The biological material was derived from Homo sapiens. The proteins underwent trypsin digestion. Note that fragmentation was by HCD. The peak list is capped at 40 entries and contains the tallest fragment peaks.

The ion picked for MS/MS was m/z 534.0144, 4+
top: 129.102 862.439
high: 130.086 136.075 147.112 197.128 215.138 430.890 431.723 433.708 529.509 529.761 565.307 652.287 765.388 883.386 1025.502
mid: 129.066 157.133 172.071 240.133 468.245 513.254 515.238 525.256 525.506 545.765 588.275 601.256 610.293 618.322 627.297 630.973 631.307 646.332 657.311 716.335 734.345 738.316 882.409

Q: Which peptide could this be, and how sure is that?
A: EIKDQNDHKYPFDRAEK
Confidence: confident, 99%

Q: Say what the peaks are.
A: y1-H2O 129.102; y7 862.439; a2 215.138; y7++ 431.723; prec-NH3++++ 529.761; y6 765.388; y10+++ 430.890; prec-H2O++++ 529.509; y1 147.112; y1-NH3 130.086; y8 1025.502; imm. Y 136.075; y5 618.322; y15+++ iso1 631.307; b4-H2O 468.245; y14+++ 588.275; y8++ 513.254; int. PFDRAE 716.335; b9-H2O++ 545.765; b10-H2O++ 627.297; y15+++ 630.973

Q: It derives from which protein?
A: WASH complex subunit 4 (WASHC4, Q2M389), residues 875 to 891.

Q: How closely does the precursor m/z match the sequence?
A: The theoretical m/z is 534.0144, which gives an error of -0.1 ppm.

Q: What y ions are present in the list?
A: y1, y5, y6, y7, y8, y10, y14 and y15.

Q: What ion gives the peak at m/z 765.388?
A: m/z 765.388 is assigned as y6, that is, the last 6 residues (FDRAEK), charge 1+.